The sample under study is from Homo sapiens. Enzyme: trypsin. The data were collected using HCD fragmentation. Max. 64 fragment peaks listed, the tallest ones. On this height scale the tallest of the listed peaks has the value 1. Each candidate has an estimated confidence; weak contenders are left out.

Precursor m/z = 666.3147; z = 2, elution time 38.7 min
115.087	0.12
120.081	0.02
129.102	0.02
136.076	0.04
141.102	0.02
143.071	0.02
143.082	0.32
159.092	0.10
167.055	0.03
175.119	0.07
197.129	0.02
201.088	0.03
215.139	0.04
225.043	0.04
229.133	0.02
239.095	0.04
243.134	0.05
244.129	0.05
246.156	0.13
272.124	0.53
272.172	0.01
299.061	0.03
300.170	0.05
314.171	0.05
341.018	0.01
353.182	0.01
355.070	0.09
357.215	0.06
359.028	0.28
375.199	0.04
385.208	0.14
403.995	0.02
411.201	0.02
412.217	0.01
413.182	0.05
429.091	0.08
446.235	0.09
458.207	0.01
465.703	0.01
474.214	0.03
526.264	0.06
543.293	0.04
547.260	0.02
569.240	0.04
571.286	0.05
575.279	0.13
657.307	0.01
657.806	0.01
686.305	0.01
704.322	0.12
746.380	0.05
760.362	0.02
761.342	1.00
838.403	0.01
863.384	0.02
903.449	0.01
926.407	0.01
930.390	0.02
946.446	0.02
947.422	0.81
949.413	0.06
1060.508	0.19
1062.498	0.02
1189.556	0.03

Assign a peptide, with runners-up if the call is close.
AAELWGEQ(deam)AEAR
Assignment confidence: 99%

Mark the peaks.
y1 = 175.119 | y2 = 246.156 | y3 = 375.199 | y4 = 446.235 | y5 = 575.279 | y6 = 704.322 | y7 = 761.342 | y8 = 947.422 | y8 2+ = 474.214 | y9 = 1060.508 | y10 = 1189.556 | b2 = 143.082 | b3 = 272.124 | b4 = 385.208 | b5 = 571.286 | y2-NH3 = 229.133 | y6-H2O = 686.305 | y8-NH3 = 930.390 | y8-NH3 2+ = 465.703 | a2 = 115.087 | a3 = 244.129 | a4 = 357.215 | a5 = 543.293 | precursor-H2O 2+ = 657.307 | precursor-NH3 2+ = 657.806 | int. AE = 201.088 | int. EL-CO = 215.139 | int. EL = 243.134 | int. LW = 300.170 | int. AEL = 314.171 | immonium W = 159.092

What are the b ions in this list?
b2, b3, b4 and b5.